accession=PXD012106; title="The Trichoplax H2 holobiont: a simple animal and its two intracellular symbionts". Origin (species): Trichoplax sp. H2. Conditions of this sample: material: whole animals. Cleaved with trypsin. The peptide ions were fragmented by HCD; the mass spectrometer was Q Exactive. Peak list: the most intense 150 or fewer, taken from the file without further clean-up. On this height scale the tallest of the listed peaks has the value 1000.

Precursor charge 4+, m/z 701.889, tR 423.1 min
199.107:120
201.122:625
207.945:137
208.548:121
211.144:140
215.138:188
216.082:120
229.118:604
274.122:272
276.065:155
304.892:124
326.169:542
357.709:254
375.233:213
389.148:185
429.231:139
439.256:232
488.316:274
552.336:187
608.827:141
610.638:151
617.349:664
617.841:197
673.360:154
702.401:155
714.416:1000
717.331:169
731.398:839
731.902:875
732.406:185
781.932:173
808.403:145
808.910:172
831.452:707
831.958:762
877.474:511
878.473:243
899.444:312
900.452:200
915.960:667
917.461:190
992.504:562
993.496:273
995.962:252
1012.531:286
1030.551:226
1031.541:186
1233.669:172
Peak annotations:
201.122	internal SI
211.144	b2
215.138	internal LT
229.118	internal ID
326.169	internal PID
357.709	y6²⁺
375.233	y3
429.231	internal DSIL
439.256	b4
488.316	y4
552.336	b5
608.827	y10-NH3²⁺
617.349	y10²⁺
673.360	y11-NH3²⁺
714.416	y6
731.398	y12²⁺
731.902	y12²⁺+i
732.406	y12²⁺+2i
831.452	y14²⁺
831.958	y14²⁺+i
877.474	y7
878.473	y7+i
899.444	b8-H2O
900.452	b8-H2O+i
917.461	b8
992.504	y8
1012.531	b9-H2O
1030.551	b9
1233.669	y10
Hits:
#1 IPIDIYDSILTVVELKDYPELLSR (almost certain, 98%)
Modified residues: none
Theoretical neutral mass: 2803.5259 Da
Share of listed intensity explained: 75%
Bond coverage: 13 of 23
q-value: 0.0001
Protein match: Vacuolar protein sorting-associated protein 35 (TRIADDRAFT_30598, B3S7E2)
Protein positions: 405-428
Precursor neutral mass: 2803.527 Da
Stretches of unproven order: I1-P2, I3-D4, Y6-S8, T11-V12, V13-E14, L15-K16, P19-E20, L22-R24